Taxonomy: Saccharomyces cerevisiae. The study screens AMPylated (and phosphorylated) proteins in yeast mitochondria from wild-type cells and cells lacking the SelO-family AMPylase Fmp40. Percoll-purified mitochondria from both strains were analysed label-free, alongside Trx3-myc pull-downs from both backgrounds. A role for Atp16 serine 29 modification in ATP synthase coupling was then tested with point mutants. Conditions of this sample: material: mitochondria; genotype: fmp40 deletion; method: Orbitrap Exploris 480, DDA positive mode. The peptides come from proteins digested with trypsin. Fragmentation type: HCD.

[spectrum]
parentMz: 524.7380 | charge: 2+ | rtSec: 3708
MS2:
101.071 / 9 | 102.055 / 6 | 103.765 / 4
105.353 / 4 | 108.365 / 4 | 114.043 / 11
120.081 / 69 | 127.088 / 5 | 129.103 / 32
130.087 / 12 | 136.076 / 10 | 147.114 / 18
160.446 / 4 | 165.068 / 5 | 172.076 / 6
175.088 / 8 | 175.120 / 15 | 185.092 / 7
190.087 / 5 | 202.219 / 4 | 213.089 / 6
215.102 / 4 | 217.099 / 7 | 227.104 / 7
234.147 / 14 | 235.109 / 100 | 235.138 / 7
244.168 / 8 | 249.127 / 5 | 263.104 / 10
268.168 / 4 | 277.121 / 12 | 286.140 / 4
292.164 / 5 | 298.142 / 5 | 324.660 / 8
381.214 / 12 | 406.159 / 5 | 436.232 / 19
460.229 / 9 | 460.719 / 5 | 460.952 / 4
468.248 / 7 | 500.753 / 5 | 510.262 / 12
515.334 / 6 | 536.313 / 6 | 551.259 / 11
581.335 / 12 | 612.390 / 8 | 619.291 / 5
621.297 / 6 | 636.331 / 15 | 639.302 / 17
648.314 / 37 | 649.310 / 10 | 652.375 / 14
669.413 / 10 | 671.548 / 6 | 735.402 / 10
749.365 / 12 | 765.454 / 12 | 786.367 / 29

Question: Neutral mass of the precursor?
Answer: (m/z − 1.00728) × 2 = 1047.461 Da.

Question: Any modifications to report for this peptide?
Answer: No, there is none to report.

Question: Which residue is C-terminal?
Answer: Lysine, written K.

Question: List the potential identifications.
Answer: DFFEEFSK
Assignment confidence: 0.99

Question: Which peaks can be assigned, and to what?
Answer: y(1) 147.114 | y(2) 234.147 | y(3) 381.214 | y(4) 510.262 | y(5) 639.302 | y(6) 786.367 | b(2) 263.104 | y(1)-H2O 129.103 | y(1)-NH3 130.087 | y(5)-H2O 621.297 | a(2) 235.109 | imm E 102.055 | imm F 120.081

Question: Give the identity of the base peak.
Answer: That's a(2) at m/z 235.109, in other words the first 2 residues (DF), charge 1+, minus CO.